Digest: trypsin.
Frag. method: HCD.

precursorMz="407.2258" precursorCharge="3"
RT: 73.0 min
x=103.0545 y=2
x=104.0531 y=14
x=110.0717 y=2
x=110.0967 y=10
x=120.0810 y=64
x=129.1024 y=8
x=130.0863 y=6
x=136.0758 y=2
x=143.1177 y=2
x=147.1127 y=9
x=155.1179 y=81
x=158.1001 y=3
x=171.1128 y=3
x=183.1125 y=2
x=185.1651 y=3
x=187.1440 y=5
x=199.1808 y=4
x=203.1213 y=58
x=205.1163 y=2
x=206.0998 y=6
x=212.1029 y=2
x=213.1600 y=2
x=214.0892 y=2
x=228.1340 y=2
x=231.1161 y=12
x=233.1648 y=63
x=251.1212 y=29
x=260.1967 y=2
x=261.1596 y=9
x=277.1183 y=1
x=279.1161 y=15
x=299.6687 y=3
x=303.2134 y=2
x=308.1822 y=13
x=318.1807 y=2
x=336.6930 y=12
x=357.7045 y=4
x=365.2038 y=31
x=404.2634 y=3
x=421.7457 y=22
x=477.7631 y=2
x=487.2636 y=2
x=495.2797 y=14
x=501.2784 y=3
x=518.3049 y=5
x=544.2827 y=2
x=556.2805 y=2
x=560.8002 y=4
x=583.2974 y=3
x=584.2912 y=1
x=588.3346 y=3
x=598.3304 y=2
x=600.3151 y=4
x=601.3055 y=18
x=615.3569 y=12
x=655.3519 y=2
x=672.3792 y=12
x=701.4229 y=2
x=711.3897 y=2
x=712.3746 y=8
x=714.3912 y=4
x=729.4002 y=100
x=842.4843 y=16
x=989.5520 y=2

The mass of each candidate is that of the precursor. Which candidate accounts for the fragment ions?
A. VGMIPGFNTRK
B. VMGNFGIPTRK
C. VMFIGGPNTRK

C. Matches (b and y ions) = 5 for A, 7 for B and 16 for C.

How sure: confident, 99%
Fragment assignments:
* 104.05 = M immonium
* 120.08 = F immonium
* 129.10 = y(1)-H2O
* 130.09 = y(1)-NH3
* 143.12 = int IG-CO
* 147.11 = y(1)
* 171.11 = int IG
* 203.12 = a(2)
* 212.10 = int PN
* 228.13 = int IGG
* 231.12 = b(2)
* 233.16 = int FI-CO
* 251.12 = int MF-CO
* 261.16 = int FI
* 279.12 = int MF
* 299.67 = y(5)-NH3²⁺
* 303.21 = y(2)
* 308.18 = y(5)²⁺
* 318.18 = int FIG
* 336.69 = y(6)²⁺
* 365.20 = y(7)²⁺
* 404.26 = y(3)
* 421.75 = y(8)²⁺
* 495.28 = y(9)²⁺
* 501.28 = y(4)-NH3
* 518.30 = y(4)
* 560.80 = y(10)²⁺
* 598.33 = y(5)-NH3
* 615.36 = y(5)
* 655.35 = y(6)-NH3
* 672.38 = y(6)
* 711.39 = y(7)-H2O
* 712.37 = y(7)-NH3
* 729.40 = y(7)
* 842.48 = y(8)
* 989.55 = y(9)